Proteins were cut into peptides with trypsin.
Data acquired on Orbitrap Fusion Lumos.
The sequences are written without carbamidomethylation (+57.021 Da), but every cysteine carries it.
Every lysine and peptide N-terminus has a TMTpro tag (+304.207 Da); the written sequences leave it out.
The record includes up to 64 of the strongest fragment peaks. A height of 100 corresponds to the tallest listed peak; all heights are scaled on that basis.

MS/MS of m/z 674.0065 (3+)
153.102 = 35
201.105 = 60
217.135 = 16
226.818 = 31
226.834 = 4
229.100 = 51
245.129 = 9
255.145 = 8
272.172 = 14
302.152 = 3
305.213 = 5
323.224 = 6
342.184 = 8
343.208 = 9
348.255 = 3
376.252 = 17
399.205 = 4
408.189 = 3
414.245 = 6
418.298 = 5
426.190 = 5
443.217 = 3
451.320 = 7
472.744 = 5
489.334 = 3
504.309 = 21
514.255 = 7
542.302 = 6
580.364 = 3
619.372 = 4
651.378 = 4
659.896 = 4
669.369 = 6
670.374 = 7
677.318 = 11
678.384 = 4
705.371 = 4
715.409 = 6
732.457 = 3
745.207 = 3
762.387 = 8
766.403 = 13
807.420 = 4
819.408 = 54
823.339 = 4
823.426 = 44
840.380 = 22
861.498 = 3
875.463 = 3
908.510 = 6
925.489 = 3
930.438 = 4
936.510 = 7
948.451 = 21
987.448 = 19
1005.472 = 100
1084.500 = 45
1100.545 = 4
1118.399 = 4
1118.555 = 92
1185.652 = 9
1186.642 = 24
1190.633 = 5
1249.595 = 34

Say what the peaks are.
443.22: y3 +HMR
514.26: y4 +A
677.32: y5 +Y
840.38: y6 +Y
987.45: y7 +F
1084.50: y8 +P
376.25: b1 +A
504.31: b2 +Q
651.38: b3 +F
766.40: b4 +D
823.43: b5 +G
936.51: b6 +I
426.19: y3-NH3
348.26: a1
908.51: a6
408.19: internal PFY
305.21: tag ion

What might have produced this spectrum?
AQFDGIPFYYAHMR (99%)